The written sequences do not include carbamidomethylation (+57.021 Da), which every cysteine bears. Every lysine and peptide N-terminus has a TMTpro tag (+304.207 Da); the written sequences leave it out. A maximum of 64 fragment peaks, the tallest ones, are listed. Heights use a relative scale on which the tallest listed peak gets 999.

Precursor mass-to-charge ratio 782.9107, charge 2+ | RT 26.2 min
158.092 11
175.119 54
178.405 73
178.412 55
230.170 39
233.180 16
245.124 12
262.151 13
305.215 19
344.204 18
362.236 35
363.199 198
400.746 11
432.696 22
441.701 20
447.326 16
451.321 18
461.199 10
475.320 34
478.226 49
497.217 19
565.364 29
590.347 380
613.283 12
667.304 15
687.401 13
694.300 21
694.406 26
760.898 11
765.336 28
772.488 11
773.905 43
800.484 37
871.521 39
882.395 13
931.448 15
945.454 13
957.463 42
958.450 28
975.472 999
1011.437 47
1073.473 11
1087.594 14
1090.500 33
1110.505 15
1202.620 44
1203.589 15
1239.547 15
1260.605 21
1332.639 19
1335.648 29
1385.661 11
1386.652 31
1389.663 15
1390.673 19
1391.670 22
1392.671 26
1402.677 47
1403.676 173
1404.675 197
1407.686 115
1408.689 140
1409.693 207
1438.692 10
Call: GLDPLASEDTSR, 99%
Monoisotopic mass: 1563.8065 Da | Matched intensity: 59% | Backbone bonds with an ion: 10 of 11 | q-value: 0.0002 | From protein: Outer kinetochore KNL1 complex subunit ZWINT (ZWINT, O95229) | Residues: 75-86 | Protein's organism: Homo sapiens | Precursor neutral mass: 1563.807 Da | Order not fixed by the main ion series: S7-E8
Annotated peaks:
158.092 11 y1-NH3
175.119 54 y1
178.405 73 unassigned
178.412 55 unassigned
230.170 39 unassigned
233.180 16 unassigned
245.124 12 y2-NH3
262.151 13 y2
305.215 19 cleaved tag
344.204 18 unassigned
362.236 35 b1
363.199 198 y3
400.746 11 unassigned
432.696 22 unassigned
441.701 20 unassigned
447.326 16 a2
451.321 18 unassigned
461.199 10 y4-NH3
475.320 34 b2
478.226 49 y4
497.217 19 unassigned
565.364 29 unassigned
590.347 380 b3
613.283 12 PLASED internal
667.304 15 unassigned
687.401 13 b4
694.300 21 y6
694.406 26 unassigned
760.898 11 unassigned
765.336 28 y7
772.488 11 a5
773.905 43 precursor-H2O++
800.484 37 b5
871.521 39 b6
882.395 13 unassigned
931.448 15 unassigned
945.454 13 unassigned
957.463 42 y9-H2O
958.450 28 y9-NH3
975.472 999 y9
1011.437 47 unassigned
1073.473 11 y10-NH3
1087.594 14 b8
1090.500 33 y10
1110.505 15 unassigned
1202.620 44 b9
1203.589 15 y11
1239.547 15 unassigned
1260.605 21 unassigned
1332.639 19 unassigned
1335.648 29 unassigned
1385.661 11 unassigned
1386.652 31 unassigned
1389.663 15 unassigned
1390.673 19 unassigned
1391.670 22 unassigned
1392.671 26 unassigned
1402.677 47 unassigned
1403.676 173 unassigned
1404.675 197 unassigned
1407.686 115 unassigned
1408.689 140 unassigned
1409.693 207 unassigned
1438.692 10 unassigned

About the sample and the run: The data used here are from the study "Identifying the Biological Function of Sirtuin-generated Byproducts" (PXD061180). Sample species: Homo sapiens. Recorded for this sample: strain: HCT116; material: cell lysate; extract: soluble fraction after 48-58 °C heat gradient; multiplexed treatments: water control, O-acetyl-ADP-ribose, ADP-ribose, nicotinamide, NAD, AMP (1 mM each). The digest was prepared with trypsin. Setup: Orbitrap Fusion Lumos, HCD.